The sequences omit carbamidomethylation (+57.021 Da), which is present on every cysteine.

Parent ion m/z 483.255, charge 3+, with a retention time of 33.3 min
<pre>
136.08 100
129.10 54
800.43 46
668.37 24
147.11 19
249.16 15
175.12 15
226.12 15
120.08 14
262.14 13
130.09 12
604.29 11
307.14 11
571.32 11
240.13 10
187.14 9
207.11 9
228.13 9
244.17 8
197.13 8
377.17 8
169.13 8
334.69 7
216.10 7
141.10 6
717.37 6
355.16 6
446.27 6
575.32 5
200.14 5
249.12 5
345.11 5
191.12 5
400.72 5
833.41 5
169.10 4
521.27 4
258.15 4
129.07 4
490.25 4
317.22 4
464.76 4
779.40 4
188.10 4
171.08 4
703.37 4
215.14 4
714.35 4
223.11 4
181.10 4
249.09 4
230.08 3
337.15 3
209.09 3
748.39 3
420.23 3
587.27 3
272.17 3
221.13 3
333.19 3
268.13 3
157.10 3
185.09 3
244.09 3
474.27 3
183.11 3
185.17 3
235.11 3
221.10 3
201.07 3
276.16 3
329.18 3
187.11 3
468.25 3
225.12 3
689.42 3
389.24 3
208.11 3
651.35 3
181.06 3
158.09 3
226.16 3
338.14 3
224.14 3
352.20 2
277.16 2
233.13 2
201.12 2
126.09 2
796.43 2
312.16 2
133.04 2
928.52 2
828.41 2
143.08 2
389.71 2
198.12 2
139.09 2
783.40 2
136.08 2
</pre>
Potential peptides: {"YLNEKPQEISAR": "firm"}
Mods: none
Explained intensity: 32%
Cleavages seen: 8 of 11
Taxon: Treponema denticola
Measured neutral mass: 1446.743 Da
Fragment assignments: 136.08 -> imm(Y), 158.09 -> y1-NH3, 175.12 -> y1, 249.16 -> a2, 277.16 -> b2, 333.19 -> y3, 337.15 -> internal PQE-H2O, 355.16 -> internal PQE, 400.72 -> y7++, 446.27 -> y4, 464.76 -> y8++, 468.25 -> internal PQEI, 575.32 -> y5, 703.37 -> y6, 783.40 -> y7-NH3, 800.43 -> y7, 928.52 -> y8

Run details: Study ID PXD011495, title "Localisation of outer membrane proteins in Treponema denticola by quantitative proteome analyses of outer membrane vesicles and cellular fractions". Sample origin: Treponema denticola ATCC 35405. Sample conditions: strain: ATCC 35405. Protease used: trypsin. The instrument in this experiment was Q Exactive; ions were fragmented by HCD.